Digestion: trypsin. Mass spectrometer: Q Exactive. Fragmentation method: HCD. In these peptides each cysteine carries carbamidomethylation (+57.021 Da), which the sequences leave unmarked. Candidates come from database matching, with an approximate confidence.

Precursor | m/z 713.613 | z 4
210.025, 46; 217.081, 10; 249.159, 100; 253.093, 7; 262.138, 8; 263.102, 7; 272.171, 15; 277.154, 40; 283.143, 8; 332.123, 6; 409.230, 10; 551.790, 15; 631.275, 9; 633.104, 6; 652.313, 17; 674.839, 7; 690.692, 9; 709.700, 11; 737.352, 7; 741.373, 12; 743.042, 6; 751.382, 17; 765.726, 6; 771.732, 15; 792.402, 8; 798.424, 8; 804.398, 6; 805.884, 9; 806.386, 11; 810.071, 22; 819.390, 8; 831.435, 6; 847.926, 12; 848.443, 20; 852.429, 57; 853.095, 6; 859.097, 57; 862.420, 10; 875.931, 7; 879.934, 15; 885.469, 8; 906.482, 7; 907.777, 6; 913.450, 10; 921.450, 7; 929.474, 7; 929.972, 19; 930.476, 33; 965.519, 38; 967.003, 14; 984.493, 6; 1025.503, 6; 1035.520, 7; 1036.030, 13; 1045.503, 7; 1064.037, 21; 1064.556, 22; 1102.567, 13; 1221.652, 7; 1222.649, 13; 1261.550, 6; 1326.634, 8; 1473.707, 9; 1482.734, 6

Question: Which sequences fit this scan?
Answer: LYFDSVGHYSRPDVLHLTVNEHPR - 0.99

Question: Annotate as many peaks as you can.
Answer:
- 249.159: a2
- 263.102: FD internal
- 272.171: y2
- 277.154: b2
- 409.230: y3
- 551.790: y9++
- 652.313: y5
- 690.692: y17+++
- 709.700: y18+++
- 751.382: y6
- 771.732: y20+++
- 810.071: y21+++
- 852.429: y7
- 859.097: y22+++
- 885.469: y15++
- 913.450: y23+++
- 965.519: y8
- 967.003: y16++
- 1035.520: y17++
- 1036.030: y17++ isotope
- 1064.037: y18++
- 1102.567: y9

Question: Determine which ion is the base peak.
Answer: That's a2 at m/z 249.159, in other words the first 2 residues (LY), charge 1+, minus CO.